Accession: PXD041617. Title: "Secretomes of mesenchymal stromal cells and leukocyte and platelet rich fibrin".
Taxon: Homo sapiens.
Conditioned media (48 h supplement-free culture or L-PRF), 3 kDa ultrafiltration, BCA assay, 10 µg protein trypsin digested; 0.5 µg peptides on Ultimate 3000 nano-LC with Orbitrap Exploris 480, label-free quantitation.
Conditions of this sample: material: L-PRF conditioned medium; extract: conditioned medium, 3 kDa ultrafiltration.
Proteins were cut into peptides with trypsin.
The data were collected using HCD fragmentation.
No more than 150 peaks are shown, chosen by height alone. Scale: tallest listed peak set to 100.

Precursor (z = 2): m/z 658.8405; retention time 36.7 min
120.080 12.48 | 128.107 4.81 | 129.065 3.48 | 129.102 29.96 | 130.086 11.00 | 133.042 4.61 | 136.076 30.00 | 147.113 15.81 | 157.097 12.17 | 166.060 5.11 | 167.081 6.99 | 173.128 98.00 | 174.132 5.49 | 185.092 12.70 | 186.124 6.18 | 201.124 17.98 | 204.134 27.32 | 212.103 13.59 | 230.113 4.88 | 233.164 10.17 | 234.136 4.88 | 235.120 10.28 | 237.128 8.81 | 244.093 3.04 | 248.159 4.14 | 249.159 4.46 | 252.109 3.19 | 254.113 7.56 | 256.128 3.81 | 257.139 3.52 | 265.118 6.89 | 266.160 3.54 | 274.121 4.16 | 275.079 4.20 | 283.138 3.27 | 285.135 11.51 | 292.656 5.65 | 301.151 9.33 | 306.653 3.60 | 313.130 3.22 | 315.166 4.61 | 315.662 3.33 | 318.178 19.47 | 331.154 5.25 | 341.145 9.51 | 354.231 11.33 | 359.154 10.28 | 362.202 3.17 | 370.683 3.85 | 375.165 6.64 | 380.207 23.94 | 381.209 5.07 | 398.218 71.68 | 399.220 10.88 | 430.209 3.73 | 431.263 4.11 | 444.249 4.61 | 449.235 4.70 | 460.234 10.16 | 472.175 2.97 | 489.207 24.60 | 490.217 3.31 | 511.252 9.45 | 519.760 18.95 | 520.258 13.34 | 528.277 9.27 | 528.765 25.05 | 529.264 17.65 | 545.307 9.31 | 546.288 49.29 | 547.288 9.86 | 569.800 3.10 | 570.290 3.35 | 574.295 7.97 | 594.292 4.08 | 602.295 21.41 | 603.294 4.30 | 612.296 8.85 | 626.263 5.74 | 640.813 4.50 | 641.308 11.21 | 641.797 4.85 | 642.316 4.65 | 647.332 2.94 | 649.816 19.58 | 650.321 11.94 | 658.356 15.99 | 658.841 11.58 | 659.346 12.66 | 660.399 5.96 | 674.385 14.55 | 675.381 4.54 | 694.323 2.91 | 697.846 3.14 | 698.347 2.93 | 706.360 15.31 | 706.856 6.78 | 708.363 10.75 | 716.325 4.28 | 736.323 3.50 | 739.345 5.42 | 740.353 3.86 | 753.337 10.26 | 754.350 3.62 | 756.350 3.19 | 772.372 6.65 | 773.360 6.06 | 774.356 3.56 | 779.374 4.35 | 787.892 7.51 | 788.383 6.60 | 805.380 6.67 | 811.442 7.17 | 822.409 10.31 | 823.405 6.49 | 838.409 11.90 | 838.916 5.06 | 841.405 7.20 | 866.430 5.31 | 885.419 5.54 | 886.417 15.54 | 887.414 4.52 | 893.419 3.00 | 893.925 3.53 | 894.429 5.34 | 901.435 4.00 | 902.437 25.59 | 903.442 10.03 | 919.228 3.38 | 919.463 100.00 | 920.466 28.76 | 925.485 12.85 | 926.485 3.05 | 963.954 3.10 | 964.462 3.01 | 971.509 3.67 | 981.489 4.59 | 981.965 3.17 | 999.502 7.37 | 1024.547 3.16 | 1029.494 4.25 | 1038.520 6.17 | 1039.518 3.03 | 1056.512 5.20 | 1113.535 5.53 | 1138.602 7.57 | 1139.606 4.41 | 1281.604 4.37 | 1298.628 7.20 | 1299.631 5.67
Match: LFHPNYNINGK
Confidence in the match: near certain, 99%
Calculated mass: 1315.6673 Da | Matched intensity: 48% | Peptide ends: one end was not made by the enzyme | Residues whose order the peaks leave open: none
Assigned peaks:
y1: 147.113
y2: 204.134
y3: 318.178
y4: 431.263
y5: 545.307
y6: 708.363
y7: 822.409
y8: 919.463
y8 2+: 460.234
y9: 1056.512
y9 2+: 528.765
y10 2+: 602.295
b3: 398.218
b6: 772.372
b7: 886.417
b8: 999.502
b9: 1113.535
y1-H2O: 129.102
y1-NH3: 130.086
y2-H2O: 186.124
y3-NH3: 301.151
y5-NH3: 528.277
y7-NH3: 805.380
y8-NH3: 902.437
b3-H2O: 380.207
b8-H2O: 981.489
a2: 233.164
a8: 971.509
precursor 2+: 658.841
int PN: 212.103
int HP: 235.120
int FH-CO: 257.139
int FH: 285.135
int PNY: 375.165
int PNYN: 489.207
imm(F): 120.080
imm(Y): 136.076
b3-H2O M+1: 381.209
b3 M+1: 399.220
y9 2+ M+1: 529.264
precursor 2+ M+1: 659.346
y7 M+1: 823.405
b7 M+1: 887.414
y8-NH3 M+1: 903.442
y8 M+1: 920.466